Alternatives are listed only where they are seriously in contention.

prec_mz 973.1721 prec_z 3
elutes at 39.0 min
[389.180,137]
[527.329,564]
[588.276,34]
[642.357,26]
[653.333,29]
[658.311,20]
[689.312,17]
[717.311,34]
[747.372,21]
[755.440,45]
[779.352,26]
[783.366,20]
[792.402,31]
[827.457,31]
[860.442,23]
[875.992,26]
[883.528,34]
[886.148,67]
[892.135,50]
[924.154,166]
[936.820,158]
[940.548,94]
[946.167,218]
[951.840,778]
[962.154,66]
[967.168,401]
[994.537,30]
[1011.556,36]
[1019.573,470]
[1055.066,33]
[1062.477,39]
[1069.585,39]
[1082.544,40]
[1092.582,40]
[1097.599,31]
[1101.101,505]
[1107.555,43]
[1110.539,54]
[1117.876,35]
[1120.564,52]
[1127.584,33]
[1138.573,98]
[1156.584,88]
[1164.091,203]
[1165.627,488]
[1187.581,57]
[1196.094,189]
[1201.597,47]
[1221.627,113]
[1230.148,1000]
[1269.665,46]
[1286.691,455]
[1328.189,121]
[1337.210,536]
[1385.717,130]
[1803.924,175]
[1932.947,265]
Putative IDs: {"M[Carbamidomethyl]PTLEEYGTNLTKLAEEGKLDPVVGR": 0.15, "MPTLEEYGTNLTK[Carbamidomethyl]LAEEGKLDPVVGR": 0.10, "MPTLE[Carbamidomethyl]EYGTNLTKLAEEGKLDPVVGR": 0.05, "MPTLEE[Carbamidomethyl]YGTNLTKLAEEGKLDPVVGR": 0.05, "other": 0.65}
The doubt is over which residue is modified.
Precursor neutral mass: 2916.494 Da
Annotation, assuming the first:
mz,ion
527.33,y5+
642.36,y6+
755.44,y7+
860.44,b15++
883.53,y8+
940.55,y9+
967.17,precursor-H2O+++
1069.59,y10+
1138.57,b20++
1187.58,b21-NH3++
1196.09,b21++
1269.67,y12+

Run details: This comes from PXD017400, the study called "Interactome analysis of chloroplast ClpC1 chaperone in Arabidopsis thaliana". Material from Arabidopsis thaliana was analysed. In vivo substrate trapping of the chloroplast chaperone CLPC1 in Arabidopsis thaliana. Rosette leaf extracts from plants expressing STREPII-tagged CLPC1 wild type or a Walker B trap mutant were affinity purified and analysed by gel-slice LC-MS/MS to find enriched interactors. Sample details: material: rosette leaf, StrepTactin affinity eluate. Digest: trypsin. Instrument used: Q Exactive.